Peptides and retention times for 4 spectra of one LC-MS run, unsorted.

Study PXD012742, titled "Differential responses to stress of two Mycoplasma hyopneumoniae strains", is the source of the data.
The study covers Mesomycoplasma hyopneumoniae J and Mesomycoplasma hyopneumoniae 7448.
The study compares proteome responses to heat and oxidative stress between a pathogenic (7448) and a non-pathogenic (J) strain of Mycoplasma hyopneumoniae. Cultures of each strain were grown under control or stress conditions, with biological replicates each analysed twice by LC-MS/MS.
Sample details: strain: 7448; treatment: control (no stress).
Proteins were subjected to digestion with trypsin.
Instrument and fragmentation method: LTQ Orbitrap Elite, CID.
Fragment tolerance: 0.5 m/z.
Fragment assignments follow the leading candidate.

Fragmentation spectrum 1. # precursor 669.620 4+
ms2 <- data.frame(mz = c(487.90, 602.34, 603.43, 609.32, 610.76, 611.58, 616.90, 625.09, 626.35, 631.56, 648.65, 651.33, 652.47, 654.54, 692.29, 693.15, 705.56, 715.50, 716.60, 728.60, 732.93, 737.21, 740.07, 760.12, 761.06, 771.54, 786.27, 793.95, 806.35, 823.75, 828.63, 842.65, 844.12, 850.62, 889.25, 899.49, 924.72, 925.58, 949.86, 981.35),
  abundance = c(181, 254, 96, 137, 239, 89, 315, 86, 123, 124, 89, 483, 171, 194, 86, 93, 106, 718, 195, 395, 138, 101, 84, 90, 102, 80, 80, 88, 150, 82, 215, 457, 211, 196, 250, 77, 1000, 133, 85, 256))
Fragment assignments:
602.34: y5
715.50: y6
828.63: y7
728.60: y13²⁺
786.27: y14²⁺
842.65: y15²⁺
949.86: y17²⁺
631.56: b5
823.75: b14²⁺
889.25: b15²⁺
924.72: b16²⁺
616.90: b16³⁺
981.35: b17²⁺
603.43: y5 M+1
716.60: y6 M+1
Sequence: PKYEIM(ox)TILDPKAEMAIIDNLLK
Confidence in the match: very high
Eluted at 59.5 min

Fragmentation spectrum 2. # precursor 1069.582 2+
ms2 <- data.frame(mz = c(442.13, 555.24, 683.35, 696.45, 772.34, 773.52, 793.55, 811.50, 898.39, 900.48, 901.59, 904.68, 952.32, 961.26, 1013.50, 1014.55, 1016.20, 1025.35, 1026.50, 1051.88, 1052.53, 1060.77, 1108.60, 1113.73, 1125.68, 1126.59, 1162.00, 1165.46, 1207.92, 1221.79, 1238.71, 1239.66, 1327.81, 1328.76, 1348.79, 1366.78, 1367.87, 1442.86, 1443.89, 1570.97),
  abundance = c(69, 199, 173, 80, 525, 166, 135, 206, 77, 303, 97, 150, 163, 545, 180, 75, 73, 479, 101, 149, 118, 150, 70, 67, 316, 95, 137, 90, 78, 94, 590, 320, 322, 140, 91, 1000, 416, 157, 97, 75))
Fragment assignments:
772.34: y7
900.48: y8
1013.50: y9
1327.81: y12
1442.86: y13
1570.97: y14
696.45: b6
811.50: b7
898.39: b8
1125.68: b10
1238.71: b11
1366.78: b12
904.68: b16²⁺
961.26: b17²⁺
1025.35: b18²⁺
442.13: y4-H2O
793.55: b7-H2O
1108.60: b10-NH3
1221.79: b11-NH3
1348.79: b12-H2O
1016.20: b18-H2O²⁺
1060.77: precursor-H2O²⁺
773.52: y7 M+1
901.59: y8 M+1
1014.55: y9 M+1
1126.59: b10 M+1
1239.66: b11 M+1
1328.76: y12 M+1
1367.87: b12 M+1
1443.89: y13 M+1
Sequence: (pyro)-QKNTLKDSQVLKPNTEIQA
Confidence in the match: very high
Eluted at 19.0 min

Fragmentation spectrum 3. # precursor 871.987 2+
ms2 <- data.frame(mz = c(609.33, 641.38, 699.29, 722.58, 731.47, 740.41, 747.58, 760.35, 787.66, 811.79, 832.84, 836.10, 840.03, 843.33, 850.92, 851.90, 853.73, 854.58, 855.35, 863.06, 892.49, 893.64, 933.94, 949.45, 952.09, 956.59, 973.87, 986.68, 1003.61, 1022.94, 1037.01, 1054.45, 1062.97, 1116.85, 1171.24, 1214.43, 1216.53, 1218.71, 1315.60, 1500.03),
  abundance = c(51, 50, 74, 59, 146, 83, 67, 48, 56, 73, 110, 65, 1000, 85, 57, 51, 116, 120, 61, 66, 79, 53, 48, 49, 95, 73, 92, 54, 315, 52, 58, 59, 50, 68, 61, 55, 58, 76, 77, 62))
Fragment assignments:
747.58: y7
1003.61: y9
1116.85: y10
731.47: y13²⁺
740.41: b7
1216.53: b11
1315.60: b12
1500.03: b14
986.68: y9-NH3
609.33: b6-H2O
863.06: precursor-H2O²⁺
Sequence: (pyro)-QGLPTM(ox)LQKGYVLAPK
Confidence in the match: very high
Eluted at 32.9 min

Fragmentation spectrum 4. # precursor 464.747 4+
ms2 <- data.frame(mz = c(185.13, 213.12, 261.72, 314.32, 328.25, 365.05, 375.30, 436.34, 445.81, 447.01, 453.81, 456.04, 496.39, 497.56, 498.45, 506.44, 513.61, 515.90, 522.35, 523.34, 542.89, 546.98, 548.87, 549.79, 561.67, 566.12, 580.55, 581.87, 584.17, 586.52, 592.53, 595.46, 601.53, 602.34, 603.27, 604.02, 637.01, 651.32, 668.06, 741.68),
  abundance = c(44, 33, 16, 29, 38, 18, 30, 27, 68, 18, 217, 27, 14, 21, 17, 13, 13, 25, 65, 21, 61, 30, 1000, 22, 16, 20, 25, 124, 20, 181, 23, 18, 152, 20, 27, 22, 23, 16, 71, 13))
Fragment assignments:
375.30: y3
522.35: y4
601.53: y10²⁺
637.01: y11²⁺
548.87: y14³⁺
586.52: y15³⁺
213.12: b2
328.25: b6²⁺
546.98: b10²⁺
603.27: b11²⁺
668.06: b12²⁺
185.13: a2
523.34: y4 M+1
Sequence: VIKNEAGDHQLEFSLR
Confidence in the match: very high
Eluted at 18.2 min